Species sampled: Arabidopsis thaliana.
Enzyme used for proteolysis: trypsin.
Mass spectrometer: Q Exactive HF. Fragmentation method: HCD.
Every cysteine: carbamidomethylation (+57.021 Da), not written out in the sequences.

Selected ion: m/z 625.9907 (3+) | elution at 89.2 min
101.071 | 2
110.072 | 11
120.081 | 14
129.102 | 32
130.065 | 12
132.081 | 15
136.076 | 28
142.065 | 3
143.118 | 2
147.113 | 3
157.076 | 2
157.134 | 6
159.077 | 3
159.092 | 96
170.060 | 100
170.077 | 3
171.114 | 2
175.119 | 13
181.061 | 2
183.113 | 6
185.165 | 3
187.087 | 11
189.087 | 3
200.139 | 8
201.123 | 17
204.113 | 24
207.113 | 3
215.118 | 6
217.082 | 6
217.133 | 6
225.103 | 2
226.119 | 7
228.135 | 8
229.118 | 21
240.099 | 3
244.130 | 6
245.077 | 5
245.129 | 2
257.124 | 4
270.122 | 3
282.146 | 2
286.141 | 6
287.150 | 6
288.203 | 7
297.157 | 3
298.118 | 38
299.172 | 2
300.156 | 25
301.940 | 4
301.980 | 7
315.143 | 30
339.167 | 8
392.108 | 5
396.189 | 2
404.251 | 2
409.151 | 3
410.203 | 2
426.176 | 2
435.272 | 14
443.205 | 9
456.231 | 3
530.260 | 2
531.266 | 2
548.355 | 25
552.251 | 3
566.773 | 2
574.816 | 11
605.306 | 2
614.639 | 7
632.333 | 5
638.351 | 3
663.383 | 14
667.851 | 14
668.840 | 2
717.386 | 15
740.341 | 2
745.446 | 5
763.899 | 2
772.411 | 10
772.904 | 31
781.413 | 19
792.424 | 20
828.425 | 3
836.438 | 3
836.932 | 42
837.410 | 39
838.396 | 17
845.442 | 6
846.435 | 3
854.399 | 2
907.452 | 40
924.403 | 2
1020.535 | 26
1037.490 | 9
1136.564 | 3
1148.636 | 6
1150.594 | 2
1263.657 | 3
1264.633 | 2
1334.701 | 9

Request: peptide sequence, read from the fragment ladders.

The precursor at m/z 625.9907, charge 3+, has a neutral mass of 1874.950 Da.

The y series goes from the C-terminus, and its starting value is water plus a proton (19.018):
y1 175.119: +156.101 = R
y2 288.203: +113.084 = L/I
y3 435.272: +147.069 = F
y4 548.355: +113.083 = L/I
y5 663.383: +115.028 = D
y6 792.424: +129.041 = E
y7 907.452: +115.028 = D
y8 1020.535: +113.083 = L/I
y9 1148.636: +128.101 = K
y10 1263.657: +115.021 = D
y11 1334.701: +71.044 = A
From the last y ion to the whole peptide (MH+): 541.26 = a stretch of undetermined residues

Reading from the N-terminal end, the b series starts at a proton (1.007):
b2 315.143: +314.136 = a mass that would fit Q + W
b3 443.205: +128.062 = Q

Joining the ladders at b 443.205 and y 1334.701: 99.06 = V

The steps fix {314.136}QVADKLDEDLFLR, where a mass stands for residues that they leave open. I and L are not distinguished.

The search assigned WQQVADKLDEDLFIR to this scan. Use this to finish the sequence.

- WQ: calculated 314.138, observed 314.136
The peptide's calculated mass is 1874.953 Da.

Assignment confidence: 99%
Assignments: 159.092 is Imm-W | 836.932 is y14-NH3++ | 907.452 is y7+ | 298.118 is b2-NH3+ | 772.904 is y13-NH3++ | 315.143 is b2+ | 1020.535 is y8+ | 548.355 is y4+ | 229.118 is int. LD | 792.424 is y6+ | 781.413 is y13++ | 201.123 is int. LD-CO | 717.386 is y12++ | 435.272 is y3+ | 667.851 is y11++ | 663.383 is y5+ | 120.081 is Imm-F | 175.119 is y1+ | 574.816 is y9++ | 772.411 is y13-H2O++ | 1334.701 is y11+ | 443.205 is b3+ | 200.139 is int. QV-CO | 228.135 is int. QV | 288.203 is y2+ | 217.082 is int. DE-CO | 1148.636 is y9+ | 286.141 is int. VAD | 244.130 is int. DK | 287.150 is a2+ | 845.442 is y14++ | 632.333 is y10++ | 245.077 is int. DE | 257.124 is int. QQ | 1263.657 is y10+ | 836.438 is y14-H2O++ | 143.118 is int. VA-CO | 101.071 is Imm-Q | 299.172 is int. QVA | 171.114 is int. VA | 426.176 is b3-NH3+